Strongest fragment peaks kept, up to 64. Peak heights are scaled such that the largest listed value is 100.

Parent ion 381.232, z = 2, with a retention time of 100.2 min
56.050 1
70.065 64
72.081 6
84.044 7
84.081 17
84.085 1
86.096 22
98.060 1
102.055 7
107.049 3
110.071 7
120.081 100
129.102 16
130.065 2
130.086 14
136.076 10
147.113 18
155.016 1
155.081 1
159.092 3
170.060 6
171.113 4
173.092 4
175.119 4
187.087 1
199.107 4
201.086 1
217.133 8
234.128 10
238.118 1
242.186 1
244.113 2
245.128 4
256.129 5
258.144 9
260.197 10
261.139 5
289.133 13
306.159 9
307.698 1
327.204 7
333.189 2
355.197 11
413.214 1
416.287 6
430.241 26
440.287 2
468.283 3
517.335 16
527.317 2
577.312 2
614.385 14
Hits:
#1 FPTGVLK, probability 99%
Modifications: none | Calculated mass: 760.4483 Da | Explained intensity: 72% | Precursor neutral mass: 760.449 Da | Residues whose order the peaks leave open: G4-V5
Annotated peaks: 147.113 -> y_1 +K, 260.197 -> y_2 +L, 416.287 -> y_4 +GV, 517.335 -> y_5 +T, 614.385 -> y_6 +P, 307.698 -> y_6 2+, 245.128 -> b_2 +FP, 129.102 -> y_1-H2O, 130.086 -> y_1-NH3, 242.186 -> y_2-H2O, 217.133 -> a_2, 171.113 -> PT-CO internal, 199.107 -> PT internal, 238.118 -> PTG-H2O internal, 256.129 -> PTG internal, 258.144 -> TGV internal, 355.197 -> PTGV internal, 468.283 -> PTGVL internal, 70.065 -> Imm-P, 72.081 -> Imm-V, 84.081 -> Imm-K-NH3, 86.096 -> Imm-L/I, 120.081 -> Imm-F

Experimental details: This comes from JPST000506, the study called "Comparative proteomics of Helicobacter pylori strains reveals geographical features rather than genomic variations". Experimental condition: organism: Helicobacter pylori. The protease used was trypsin.